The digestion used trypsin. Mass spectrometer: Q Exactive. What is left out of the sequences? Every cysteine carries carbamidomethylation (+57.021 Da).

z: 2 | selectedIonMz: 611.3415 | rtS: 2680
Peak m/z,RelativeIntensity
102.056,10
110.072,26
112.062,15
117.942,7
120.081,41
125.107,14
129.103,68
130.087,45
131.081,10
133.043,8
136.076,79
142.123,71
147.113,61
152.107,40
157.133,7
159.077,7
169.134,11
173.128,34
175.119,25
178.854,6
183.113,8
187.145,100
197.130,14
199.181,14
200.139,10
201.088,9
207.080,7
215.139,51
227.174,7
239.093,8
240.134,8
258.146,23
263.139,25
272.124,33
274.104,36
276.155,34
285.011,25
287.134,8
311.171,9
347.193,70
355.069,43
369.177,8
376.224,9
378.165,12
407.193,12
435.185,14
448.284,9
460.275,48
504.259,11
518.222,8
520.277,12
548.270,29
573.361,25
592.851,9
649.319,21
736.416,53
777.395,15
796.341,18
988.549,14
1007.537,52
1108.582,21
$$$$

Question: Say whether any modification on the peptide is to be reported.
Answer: No, nothing to report.

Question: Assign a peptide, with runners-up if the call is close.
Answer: LTGDVYLIAEK, 99%

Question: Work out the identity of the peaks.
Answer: E immonium (102.056), y1-H2O (129.103), y1-NH3 (130.087), int TG-CO (131.081), Y immonium (136.076), y1 (147.113), int TG (159.077), a2 (187.145), b2-H2O (197.130), int LI-CO (199.181), int AE (201.088), b2 (215.139), int LI (227.174), y2-H2O (258.146), int VY (263.139), int GDV (272.124), int TGD (274.104), y2 (276.155), y3 (347.193), b4-H2O (369.177), int VYL (376.224), int DVY (378.165), int GDVY (435.185), y4 (460.275), y5 (573.361), b6 (649.319), y9 (1007.537), y10 (1108.582)

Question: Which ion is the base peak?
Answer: The peak at m/z 187.145 belongs to a2, i.e. the first 2 residues (LT), charge 1+, minus CO.

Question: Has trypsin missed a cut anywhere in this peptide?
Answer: None.